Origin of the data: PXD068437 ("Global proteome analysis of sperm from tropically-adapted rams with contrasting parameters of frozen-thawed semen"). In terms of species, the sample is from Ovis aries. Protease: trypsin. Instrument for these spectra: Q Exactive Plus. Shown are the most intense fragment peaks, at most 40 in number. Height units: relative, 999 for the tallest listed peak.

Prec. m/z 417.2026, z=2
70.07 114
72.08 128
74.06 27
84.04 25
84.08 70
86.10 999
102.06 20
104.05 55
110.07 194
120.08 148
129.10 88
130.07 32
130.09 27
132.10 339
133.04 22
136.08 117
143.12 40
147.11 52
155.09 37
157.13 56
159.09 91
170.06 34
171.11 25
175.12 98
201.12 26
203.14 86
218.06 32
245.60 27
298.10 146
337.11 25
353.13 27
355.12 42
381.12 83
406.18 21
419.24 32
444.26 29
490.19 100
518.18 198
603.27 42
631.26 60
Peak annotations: 132.10 = y1 +L, 203.14 = y2 +A, 298.10 = b2 +HC[Carbamidomethyl], 355.12 = b3 +G, 518.18 = b4 +Y, 631.26 = b5 +L, 337.11 = b3-H2O, 490.19 = a4, 603.27 = a5, 218.06 = C[Carbamidomethyl]G internal, 381.12 = C[Carbamidomethyl]GY internal, 86.10 = Imm-L/I, 110.07 = Imm-H, 133.04 = Imm-C(cam), 136.08 = Imm-Y
Proposed sequence: HC[Carbamidomethyl]GYLAL 95%
Chemical formula: C37H56N10O10S
Monoisotopic mass: 832.3902 Da
Error: +0.6 ppm
Share of listed intensity explained: 65%
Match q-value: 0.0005
Specificity: one end was not made by the enzyme
Stretches of unproven order: H1-C2